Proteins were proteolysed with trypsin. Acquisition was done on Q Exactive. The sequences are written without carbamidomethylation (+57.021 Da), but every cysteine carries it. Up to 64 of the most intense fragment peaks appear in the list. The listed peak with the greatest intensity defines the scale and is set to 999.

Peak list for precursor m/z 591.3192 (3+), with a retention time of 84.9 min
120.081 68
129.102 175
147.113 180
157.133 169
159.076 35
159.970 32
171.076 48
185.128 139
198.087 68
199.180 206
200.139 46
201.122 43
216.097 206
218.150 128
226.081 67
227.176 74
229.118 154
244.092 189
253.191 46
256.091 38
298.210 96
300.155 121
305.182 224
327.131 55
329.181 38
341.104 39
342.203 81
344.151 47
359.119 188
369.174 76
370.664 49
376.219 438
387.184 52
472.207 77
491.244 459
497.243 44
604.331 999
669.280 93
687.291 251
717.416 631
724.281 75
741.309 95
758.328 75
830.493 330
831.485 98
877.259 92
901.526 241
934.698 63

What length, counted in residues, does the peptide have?
It contains 17 residues.

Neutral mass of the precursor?
The value is 1770.936 Da, the product of (m/z − 1.00728) and 3.

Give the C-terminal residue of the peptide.
K (lysine).

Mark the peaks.
147.113 = y1 +K | 218.150 = y2 +A | 305.182 = y3 +S | 376.219 = y4 +A | 491.244 = y5 +D | 604.331 = y6 +L | 717.416 = y7 +I | 830.493 = y8 +L | 901.526 = y9 +A | 244.092 = b2 +NE | 359.119 = b3 +D | 472.207 = b4 +L | 687.291 = b6 +NT | 758.328 = b7 +A | 129.102 = y1-18 | 200.139 = y2-18 | 201.122 = y2-17 | 226.081 = b2-18 | 341.104 = b3-18 | 669.280 = b6-18 | 741.309 = b7-17 | 216.097 = a2 | 157.133 = int AL-28 | 159.076 = int AS | 185.128 = int AL | 199.180 = int LI-28 | 227.176 = int LI | 229.118 = int DL | 298.210 = int LAL | 300.155 = int LDA | 329.181 = int LNT | 342.203 = int ILD | 387.184 = int LDAS

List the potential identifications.
NEDLNTALALILDASAK, probability 99%